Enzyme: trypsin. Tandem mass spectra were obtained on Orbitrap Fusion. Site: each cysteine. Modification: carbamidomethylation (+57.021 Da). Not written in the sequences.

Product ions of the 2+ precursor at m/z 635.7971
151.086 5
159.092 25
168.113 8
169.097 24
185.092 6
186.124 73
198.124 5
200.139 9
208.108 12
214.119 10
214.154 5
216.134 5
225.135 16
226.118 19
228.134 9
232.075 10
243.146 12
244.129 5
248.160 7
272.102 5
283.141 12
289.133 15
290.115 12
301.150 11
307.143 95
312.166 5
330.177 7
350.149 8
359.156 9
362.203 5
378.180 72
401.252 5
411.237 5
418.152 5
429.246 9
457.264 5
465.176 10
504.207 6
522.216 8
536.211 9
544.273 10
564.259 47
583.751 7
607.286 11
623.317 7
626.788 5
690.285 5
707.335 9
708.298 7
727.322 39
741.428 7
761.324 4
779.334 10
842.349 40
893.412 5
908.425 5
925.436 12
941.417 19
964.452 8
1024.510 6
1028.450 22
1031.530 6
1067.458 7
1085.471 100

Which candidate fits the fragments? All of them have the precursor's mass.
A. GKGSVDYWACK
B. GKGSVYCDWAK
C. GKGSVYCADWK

The answer is A.

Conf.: 0.99
Identified fragments: y9 (1085.471) | y2 (307.143) | b2 (186.124) | y3 (378.180) | y4 (564.259) | y6 (842.349) | y5 (727.322) | imm. W (159.092) | b2-NH3 (169.097) | y8 (1028.450) | b3-NH3 (226.118) | y7 (941.417) | b3-H2O (225.135) | y2-H2O (289.133) | y2-NH3 (290.115) | b3 (243.146) | y10^2+ (607.286) | internal DYW (465.176) | b6 (544.273) | internal AC (232.075) | b5 (429.246) | b7 (707.335) | internal DYWA (536.211) | internal GSVD (359.156) | internal YW (350.149) | b2-H2O (168.113) | b9 (964.452) | b4 (330.177) | y9-H2O (1067.458) | internal WAC (418.152) | a5 (401.252) | b8 (893.412) | b4-H2O (312.166) | b5-H2O (411.237) | prec-H2O^2+ (626.788) | internal GSV (244.129)
Likely also present: KNIASGVAHVNSTFNNTK (3+), giving y2 (248.160) | y3 (362.203) | y5 (623.317) | b8 (741.428) | y8 (925.436) | y9 (1024.510)